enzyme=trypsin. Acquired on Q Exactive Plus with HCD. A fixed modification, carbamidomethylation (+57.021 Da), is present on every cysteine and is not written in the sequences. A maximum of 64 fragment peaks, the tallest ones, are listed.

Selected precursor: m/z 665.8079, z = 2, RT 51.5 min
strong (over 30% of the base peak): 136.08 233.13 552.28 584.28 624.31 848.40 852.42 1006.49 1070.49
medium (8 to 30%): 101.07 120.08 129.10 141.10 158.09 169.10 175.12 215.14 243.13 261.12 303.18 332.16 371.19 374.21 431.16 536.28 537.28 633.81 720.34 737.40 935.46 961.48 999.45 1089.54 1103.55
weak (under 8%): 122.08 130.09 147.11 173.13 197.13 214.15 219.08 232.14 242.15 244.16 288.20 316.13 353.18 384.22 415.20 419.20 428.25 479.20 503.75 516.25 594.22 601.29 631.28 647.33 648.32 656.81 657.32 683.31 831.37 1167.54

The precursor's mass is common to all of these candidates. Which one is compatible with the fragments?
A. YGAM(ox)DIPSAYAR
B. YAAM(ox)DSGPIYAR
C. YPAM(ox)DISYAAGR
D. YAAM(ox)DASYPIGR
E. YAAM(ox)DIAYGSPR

Choice C, YPAM(ox)DISYAAGR. Looking at matched b and y ions, we get 3 for A, 3 for B, 16 for C, 4 for D and 3 for E.

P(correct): 0.99
Peak identities: {"imm(Y)": 136.08, "int(PA-CO)": 141.10, "y1-NH3+": 158.09, "int(PA)": 169.10, "y1+": 175.12, "int(AM(ox))": 219.08, "y2+": 232.14, "a2+": 233.13, "b2+": 261.12, "y3+": 303.18, "int(PAM(ox))": 316.13, "b3+": 332.16, "y4+": 374.21, "b4-CH4SO+": 415.20, "int(PAM(ox)D)": 431.16, "b4+": 479.20, "y5+": 537.28, "y11-CH4SO++": 552.28, "y11++": 584.28, "b5+": 594.22, "y6+": 624.31, "precursor-CH4SO++": 633.81, "precursor-H2O++": 656.81, "y7+": 737.40, "y8+": 852.42, "y9-CH4SO+": 935.46, "y9+": 999.45, "y10-CH4SO+": 1006.49, "y10+": 1070.49, "y11-CH4SO+": 1103.55, "y11+": 1167.54}
Likely interfering peptide: LEQIQGNTSWR, 2+, precursor 666.34. Ions: b2+ 243.13, b3+ 371.19, y6+ 720.34, y7+ 848.40, y8+ 961.48, y9+ 1089.54